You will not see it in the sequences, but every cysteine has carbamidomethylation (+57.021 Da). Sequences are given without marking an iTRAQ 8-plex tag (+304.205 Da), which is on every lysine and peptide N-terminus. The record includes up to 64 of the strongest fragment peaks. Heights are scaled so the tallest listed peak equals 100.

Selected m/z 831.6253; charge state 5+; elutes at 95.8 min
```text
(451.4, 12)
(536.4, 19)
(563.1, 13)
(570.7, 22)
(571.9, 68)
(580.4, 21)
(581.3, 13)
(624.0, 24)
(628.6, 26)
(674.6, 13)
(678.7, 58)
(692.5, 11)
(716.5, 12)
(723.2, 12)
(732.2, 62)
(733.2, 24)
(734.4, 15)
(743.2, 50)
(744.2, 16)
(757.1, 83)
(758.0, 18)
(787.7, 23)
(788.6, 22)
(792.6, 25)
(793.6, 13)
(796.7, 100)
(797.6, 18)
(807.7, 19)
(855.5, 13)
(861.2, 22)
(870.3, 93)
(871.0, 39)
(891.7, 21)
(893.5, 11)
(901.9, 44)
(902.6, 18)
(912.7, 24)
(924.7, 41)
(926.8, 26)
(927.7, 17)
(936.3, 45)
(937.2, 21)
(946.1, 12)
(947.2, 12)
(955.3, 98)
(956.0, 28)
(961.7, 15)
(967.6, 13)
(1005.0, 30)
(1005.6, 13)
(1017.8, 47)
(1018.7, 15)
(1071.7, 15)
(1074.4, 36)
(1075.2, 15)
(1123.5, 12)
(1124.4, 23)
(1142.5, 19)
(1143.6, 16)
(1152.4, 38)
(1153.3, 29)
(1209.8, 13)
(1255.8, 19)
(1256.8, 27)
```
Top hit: FQSSAVM[Oxidation]ALQEASEAYLVGLFEDTNLCAIH[Oxidation]AK (speculative, 35%)
Explained peaks: y1 at 451.4 | b2 at 580.4 | y8++ at 624.0 | y9++ at 674.6 | y10++ at 732.2 | y11++ at 796.7 | y12++ at 870.3 | y22+++ or b6 at 924.7 | y14++ at 955.3 | b16++ at 1017.8 | b7 or y26-H2O+++ at 1071.7 | b17++ at 1074.4 | b18++ at 1123.5 | b8 or y17++ at 1142.5 | b19++ at 1152.4 | b9 at 1255.8

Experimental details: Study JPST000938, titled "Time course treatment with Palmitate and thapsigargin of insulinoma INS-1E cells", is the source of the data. Source organism: Rattus rattus. Recorded for this sample: material: INS-1E insulinoma cells; strain: INS-1E. The protease here was trypsin. Fragmentation: CID; instrument: LTQ Orbitrap Velos. Fragment m/z values are accurate only to about 0.5.